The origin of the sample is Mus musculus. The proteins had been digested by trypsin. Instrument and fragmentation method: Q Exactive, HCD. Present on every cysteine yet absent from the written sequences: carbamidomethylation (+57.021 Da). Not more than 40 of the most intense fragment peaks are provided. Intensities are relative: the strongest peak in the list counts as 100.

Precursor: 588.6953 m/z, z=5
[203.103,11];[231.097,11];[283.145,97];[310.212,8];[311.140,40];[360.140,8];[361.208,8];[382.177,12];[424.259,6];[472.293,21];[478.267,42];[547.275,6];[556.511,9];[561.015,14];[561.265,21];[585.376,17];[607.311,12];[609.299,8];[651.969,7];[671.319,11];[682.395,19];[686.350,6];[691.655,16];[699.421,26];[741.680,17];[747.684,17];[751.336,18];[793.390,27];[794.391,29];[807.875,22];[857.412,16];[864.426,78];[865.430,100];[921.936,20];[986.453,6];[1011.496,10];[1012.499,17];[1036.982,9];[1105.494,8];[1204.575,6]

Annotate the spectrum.
* 203.103 = TE-CO internal
* 231.097 = TE internal
* 283.145 = y8^3+
* 310.212 = PVL internal
* 360.140 = TEE internal
* 361.208 = y3
* 424.259 = PVLN internal
* 472.293 = b4
* 547.275 = y5
* 585.376 = b5
* 671.319 = y12^2+
* 682.395 = b6-NH3
* 691.655 = y18^3+
* 699.421 = b6
* 747.684 = y20^3+
* 751.336 = y13^2+
* 807.875 = y14^2+
* 857.412 = y15^2+
* 921.936 = y16^2+
* 986.453 = y17^2+
* 1036.982 = y18^2+
* 1105.494 = y10
* 1204.575 = y11

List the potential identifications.
KFPVLNPATEEVICHVEEGDKADVDK (prob. 99%)
Probable co-eluting peptide: YFAWEPSFK [z=2] - b2 311.140, b3 382.177, y4 478.267, y5 607.311, y6 793.390, y7 864.426, y8 1011.496